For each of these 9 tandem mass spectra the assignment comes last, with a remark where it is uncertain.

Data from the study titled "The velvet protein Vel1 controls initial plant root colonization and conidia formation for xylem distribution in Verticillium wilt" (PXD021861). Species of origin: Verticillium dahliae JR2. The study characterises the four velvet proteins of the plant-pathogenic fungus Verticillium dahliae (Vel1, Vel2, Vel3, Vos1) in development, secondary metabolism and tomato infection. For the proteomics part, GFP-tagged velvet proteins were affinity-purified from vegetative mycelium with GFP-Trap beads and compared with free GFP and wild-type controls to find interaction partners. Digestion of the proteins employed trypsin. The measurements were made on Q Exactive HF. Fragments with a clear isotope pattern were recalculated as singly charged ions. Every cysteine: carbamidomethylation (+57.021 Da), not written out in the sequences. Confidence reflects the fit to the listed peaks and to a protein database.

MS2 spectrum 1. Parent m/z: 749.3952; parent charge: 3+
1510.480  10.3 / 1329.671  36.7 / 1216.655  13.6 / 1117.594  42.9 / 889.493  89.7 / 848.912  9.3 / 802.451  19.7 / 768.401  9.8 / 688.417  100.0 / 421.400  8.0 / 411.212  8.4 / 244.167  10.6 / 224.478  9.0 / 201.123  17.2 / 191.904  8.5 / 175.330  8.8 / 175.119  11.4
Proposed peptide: LDDGSSIAASLVDISNPGVFIR - fairly confident
Modified residues: none
Intensity explained: 71%
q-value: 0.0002
Measured neutral mass: 2245.164 Da
Ions assigned:
175.119 → y1
688.417 → y6
802.451 → y7
889.493 → y8
1117.594 → y10
1216.655 → y11
201.123 → a2

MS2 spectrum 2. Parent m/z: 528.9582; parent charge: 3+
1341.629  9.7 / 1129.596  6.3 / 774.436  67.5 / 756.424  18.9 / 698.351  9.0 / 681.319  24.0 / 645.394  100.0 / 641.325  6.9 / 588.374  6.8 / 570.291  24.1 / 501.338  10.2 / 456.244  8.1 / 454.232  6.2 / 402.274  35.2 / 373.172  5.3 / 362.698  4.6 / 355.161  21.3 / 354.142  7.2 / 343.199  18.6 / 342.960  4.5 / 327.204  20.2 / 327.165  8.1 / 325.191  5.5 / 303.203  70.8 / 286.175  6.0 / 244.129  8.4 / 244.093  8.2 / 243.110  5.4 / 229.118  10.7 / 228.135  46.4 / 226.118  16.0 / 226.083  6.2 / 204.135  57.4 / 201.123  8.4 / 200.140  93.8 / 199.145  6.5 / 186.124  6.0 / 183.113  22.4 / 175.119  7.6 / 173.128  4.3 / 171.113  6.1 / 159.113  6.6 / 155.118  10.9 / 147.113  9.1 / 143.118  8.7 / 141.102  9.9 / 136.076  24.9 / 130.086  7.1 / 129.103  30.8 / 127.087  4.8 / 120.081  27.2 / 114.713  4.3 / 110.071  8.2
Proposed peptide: NIVENAGLEGSVVVGK - confident
Modified residues: none
Intensity explained: 79%
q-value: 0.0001
Measured neutral mass: 1583.853 Da
Ions assigned:
147.113 → y1
204.135 → y2
303.203 → y3
402.274 → y4
501.338 → y5
588.374 → y6
645.394 → y7
774.436 → y8
228.135 → b2
327.204 → b3
456.244 → b4
570.291 → b5
641.325 → b6
698.351 → b7
129.103 → y1-H2O
130.086 → y1-NH3
186.124 → y2-H2O
286.175 → y3-NH3
756.424 → y8-H2O
681.319 → b7-NH3
200.140 → a2
143.118 → GL-CO internal
171.113 → GL internal
199.145 → VV internal
201.123 → VE-CO internal
226.083 → EN-H2O internal
226.118 → GSV-H2O internal
229.118 → VE internal
243.110 → NAG internal
244.093 → EN internal
244.129 → GSV internal
343.199 → GSVV internal
373.172 → EGSV internal

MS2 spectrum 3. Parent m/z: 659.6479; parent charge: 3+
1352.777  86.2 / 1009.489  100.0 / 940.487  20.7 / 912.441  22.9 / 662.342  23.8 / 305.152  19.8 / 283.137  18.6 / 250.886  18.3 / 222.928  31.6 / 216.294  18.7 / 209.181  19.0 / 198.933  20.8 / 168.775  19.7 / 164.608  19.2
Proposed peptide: NPAPNSSAASAPSYASAAGASK - tentative
Measured neutral mass: 1975.922 Da
Ions assigned:
662.342 → y8
912.441 → y10
1009.489 → y11
283.137 → b3

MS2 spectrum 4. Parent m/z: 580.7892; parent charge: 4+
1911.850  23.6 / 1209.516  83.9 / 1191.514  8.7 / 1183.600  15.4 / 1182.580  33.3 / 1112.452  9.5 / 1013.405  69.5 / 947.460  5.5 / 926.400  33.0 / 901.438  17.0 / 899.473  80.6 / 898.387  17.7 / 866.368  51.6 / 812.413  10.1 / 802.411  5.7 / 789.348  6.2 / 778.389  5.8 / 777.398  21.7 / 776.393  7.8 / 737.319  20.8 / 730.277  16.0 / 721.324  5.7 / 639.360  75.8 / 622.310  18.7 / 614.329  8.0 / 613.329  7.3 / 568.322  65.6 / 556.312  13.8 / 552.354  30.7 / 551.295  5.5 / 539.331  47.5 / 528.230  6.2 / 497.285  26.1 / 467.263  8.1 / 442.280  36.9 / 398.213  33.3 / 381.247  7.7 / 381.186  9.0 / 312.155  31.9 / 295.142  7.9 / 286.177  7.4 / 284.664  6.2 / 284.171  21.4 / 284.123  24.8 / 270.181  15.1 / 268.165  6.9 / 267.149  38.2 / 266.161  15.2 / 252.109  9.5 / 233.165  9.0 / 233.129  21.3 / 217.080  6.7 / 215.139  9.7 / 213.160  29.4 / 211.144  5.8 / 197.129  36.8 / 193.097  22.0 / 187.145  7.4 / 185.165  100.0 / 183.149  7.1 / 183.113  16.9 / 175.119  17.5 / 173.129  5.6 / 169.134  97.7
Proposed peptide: LVPVDTDFNHPADPYAAVNHK - confident
Modified residues: none
Intensity explained: 41%
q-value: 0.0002
Measured neutral mass: 2319.128 Da
Ions assigned:
284.171 → y2
398.213 → y3
497.285 → y4
568.322 → y5
284.664 → y5^2
639.360 → y6
802.411 → y7
899.473 → y8
1182.580 → y11
1911.850 → y17
213.160 → b2
266.161 → y2-H2O
267.149 → y2-NH3
381.186 → y3-NH3
551.295 → y5-NH3
185.165 → a2
284.123 → PAD internal
312.155 → PVD internal
528.230 → PVDTD internal

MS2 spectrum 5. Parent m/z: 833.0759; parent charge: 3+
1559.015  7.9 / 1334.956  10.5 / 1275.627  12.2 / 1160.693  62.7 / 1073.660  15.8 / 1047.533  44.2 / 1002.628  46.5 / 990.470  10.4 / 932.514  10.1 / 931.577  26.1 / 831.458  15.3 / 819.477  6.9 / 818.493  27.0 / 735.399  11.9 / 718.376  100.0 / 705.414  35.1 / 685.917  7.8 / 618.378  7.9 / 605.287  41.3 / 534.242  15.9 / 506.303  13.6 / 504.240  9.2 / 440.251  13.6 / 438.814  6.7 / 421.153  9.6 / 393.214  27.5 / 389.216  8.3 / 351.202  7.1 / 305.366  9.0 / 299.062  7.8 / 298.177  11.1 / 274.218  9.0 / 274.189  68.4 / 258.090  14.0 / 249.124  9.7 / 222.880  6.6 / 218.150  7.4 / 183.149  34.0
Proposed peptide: EFAPCYLVLEDIDTIITDDVR - fairly confident
Modified residues: only the fixed ones
Intensity explained: 45%
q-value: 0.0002
Measured neutral mass: 2496.206 Da
Ions assigned:
274.189 → y2
389.216 → y3
504.240 → y4
605.287 → y5
718.376 → y6
831.458 → y7
932.514 → y8
1047.533 → y9
1275.627 → y11
249.124 → a2
258.090 → PC internal
421.153 → PCY internal
534.242 → PCYL internal

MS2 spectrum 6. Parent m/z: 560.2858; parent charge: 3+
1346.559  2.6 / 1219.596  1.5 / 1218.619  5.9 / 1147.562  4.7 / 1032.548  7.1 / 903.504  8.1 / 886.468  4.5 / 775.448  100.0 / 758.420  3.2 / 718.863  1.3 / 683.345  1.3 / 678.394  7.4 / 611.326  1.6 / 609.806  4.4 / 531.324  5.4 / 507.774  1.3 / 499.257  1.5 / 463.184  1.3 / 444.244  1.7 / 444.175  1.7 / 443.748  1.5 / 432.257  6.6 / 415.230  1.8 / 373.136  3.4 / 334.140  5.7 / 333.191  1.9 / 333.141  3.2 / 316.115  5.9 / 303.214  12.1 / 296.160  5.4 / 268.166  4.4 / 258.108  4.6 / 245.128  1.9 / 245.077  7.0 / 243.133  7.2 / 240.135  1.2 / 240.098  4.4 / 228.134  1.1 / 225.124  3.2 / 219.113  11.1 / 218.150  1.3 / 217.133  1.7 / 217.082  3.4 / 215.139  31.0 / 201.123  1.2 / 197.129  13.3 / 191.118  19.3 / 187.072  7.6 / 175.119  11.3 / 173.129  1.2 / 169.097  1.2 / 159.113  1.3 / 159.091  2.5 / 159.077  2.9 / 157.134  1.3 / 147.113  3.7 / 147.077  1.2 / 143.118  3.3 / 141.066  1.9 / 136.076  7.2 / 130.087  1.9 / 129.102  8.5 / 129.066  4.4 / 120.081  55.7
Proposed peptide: ELAFADEQPFVEKR - confident
Modified residues: none
Intensity explained: 81%
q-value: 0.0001
Measured neutral mass: 1677.836 Da
Ions assigned:
175.119 → y1
303.214 → y2
432.257 → y3
531.324 → y4
678.394 → y5
775.448 → y6
903.504 → y7
1032.548 → y8
1218.619 → y10
609.806 → y10^2
683.345 → y11^2
718.863 → y12^2
243.133 → b2
415.230 → y3-NH3
758.420 → y6-NH3
443.748 → y7-NH3^2
507.774 → y8-H2O^2
225.124 → b2-H2O
296.160 → b3-H2O
215.139 → a2
159.077 → AD-CO internal
187.072 → AD internal
191.118 → AF-CO internal
217.082 → DE-CO internal
217.133 → PF-CO internal
219.113 → AF internal
240.098 → EQ-H2O internal
245.077 → DE internal
245.128 → PF internal
258.108 → EQ internal
316.115 → ADE internal
334.140 → FAD internal
373.136 → DEQ internal
444.175 → ADEQ internal
463.184 → FADE internal
120.081 → Imm-F

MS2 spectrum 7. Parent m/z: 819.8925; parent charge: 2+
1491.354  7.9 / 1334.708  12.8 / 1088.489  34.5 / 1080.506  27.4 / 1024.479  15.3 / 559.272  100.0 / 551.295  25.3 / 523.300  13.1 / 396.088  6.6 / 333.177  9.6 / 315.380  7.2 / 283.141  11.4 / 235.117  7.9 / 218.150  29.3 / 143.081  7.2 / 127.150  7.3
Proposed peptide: AAASIHPAM(+15.99)VDPEDAK - fairly confident
Modified residues: oxidation on M9
Intensity explained: 82%
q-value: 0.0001
Measured neutral mass: 1637.770 Da
Ions assigned:
218.150 → y2
333.177 → y3
559.272 → y5
1088.489 → y10
143.081 → b2
551.295 → b6
1080.506 → b11
283.141 → b4-H2O
523.300 → a6
235.117 → HP internal

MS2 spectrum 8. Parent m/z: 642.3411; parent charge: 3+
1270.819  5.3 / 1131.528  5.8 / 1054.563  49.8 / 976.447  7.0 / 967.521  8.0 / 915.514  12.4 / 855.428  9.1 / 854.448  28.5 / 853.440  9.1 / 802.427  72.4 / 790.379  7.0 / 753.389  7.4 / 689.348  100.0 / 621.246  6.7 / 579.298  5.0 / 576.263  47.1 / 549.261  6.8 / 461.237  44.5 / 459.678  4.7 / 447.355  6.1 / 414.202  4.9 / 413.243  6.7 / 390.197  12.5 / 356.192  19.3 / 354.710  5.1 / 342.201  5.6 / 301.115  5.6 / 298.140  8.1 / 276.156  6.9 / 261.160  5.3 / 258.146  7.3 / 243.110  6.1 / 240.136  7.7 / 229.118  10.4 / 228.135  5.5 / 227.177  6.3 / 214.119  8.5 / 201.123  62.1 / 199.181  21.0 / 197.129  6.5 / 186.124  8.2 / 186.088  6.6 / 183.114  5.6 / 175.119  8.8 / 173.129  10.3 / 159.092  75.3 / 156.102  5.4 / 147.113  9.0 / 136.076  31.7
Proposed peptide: LNQLNGPSWLILDANEK - confident
Modified residues: none
Intensity explained: 66%
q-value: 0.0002
Measured neutral mass: 1924.001 Da
Ions assigned:
147.113 → y1
276.156 → y2
390.197 → y3
461.237 → y4
576.263 → y5
689.348 → y6
802.427 → y7
915.514 → y8
228.135 → b2
356.192 → b3
258.146 → y2-H2O
186.088 → AN internal
199.181 → LI-CO internal
201.123 → LD-CO internal
227.177 → LI internal
229.118 → LD internal
243.110 → NQ internal
301.115 → DAN internal
342.201 → ILD internal
413.243 → ILDA internal
414.202 → LDAN internal
159.092 → Imm-W

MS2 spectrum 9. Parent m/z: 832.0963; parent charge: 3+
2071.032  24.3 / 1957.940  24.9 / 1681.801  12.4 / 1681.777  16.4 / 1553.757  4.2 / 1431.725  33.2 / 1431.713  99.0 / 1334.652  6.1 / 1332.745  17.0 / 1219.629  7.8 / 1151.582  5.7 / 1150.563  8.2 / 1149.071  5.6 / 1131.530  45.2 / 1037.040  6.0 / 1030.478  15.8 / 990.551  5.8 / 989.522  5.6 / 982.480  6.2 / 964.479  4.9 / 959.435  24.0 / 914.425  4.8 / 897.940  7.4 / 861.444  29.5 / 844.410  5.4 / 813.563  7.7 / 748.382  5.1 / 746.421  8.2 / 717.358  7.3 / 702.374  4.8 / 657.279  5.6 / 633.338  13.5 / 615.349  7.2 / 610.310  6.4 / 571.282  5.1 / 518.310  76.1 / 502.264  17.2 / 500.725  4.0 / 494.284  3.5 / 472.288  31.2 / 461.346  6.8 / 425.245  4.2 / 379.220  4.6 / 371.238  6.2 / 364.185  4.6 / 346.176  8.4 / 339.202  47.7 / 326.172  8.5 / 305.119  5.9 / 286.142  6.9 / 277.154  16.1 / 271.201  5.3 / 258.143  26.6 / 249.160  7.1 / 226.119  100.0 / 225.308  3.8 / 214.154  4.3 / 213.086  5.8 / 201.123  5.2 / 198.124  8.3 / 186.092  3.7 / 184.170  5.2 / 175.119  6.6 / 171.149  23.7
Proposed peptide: VVPQLYLSYPDTEKDIDFPVR - confident
Modified residues: none
Intensity explained: 48%
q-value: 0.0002
Measured neutral mass: 2493.267 Da
Ions assigned:
175.119 → y1
371.238 → y3
518.310 → y4
633.338 → y5
746.421 → y6
861.444 → y7
989.522 → y8
1219.629 → y10
610.310 → y10^2
1334.652 → y11
1431.713 → y12
1681.801 → y14
897.940 → y15^2
1957.940 → y16
2071.032 → y17
844.410 → y7-NH3
1151.582 → b20-H2O^2
171.149 → a2
339.202 → PQL internal
346.176 → YLS-H2O internal
364.185 → YLS internal
502.264 → PQLY internal
615.349 → PQLYL internal